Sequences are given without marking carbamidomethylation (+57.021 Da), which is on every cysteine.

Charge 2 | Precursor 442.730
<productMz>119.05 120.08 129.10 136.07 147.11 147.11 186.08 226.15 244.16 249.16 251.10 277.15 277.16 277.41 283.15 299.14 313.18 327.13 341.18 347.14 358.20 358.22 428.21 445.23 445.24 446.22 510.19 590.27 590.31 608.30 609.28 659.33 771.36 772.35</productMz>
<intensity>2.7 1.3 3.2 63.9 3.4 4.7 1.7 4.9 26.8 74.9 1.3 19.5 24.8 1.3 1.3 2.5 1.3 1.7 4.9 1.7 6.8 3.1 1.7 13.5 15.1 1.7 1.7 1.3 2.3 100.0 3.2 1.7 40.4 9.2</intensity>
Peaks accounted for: y(1) (147.11) | y(2) (244.16) | y(3) (358.20) | y(4) (445.24) | y(5) (608.30) | y(6) (771.36) | b(2) (277.16) | y(1)-H2O (129.10) | y(2)-H2O (226.15) | y(3)-NH3 (341.18) | y(4)-NH3 (428.21) | y(5)-H2O (590.31) | a(2) (249.16) | internal-YS (251.10) | internal-SNP (299.14) | internal-YY (327.13) | immonium Y (136.07) | y(6) M+1 (772.35)
Call: LYYSNPK
Match confidence: very strong
Mods: none
Molecular formula: C42H61N9O12
Bond coverage: 6 of 6
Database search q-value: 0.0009
Precursor neutral mass: 883.445 Da
Residues the ladder does not order: none

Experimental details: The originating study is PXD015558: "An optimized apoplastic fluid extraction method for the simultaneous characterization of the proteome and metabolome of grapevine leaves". This one is from Vitis vinifera. The study optimises a vacuum-infiltration-centrifugation method to extract apoplastic fluid from grapevine leaves for simultaneous proteome and metabolome profiling. Two cultivars, Trincadeira and Regent, were sampled from clonal plants. Proteins were fractionated by 1D gel and digested in-gel. Conditions of this sample: material: leaf apoplastic fluid; extract: apoplastic proteins, methanol/ammonium acetate precipitated, in-gel trypsin digest. Proteolysis: trypsin. Instrument = TripleTOF 6600.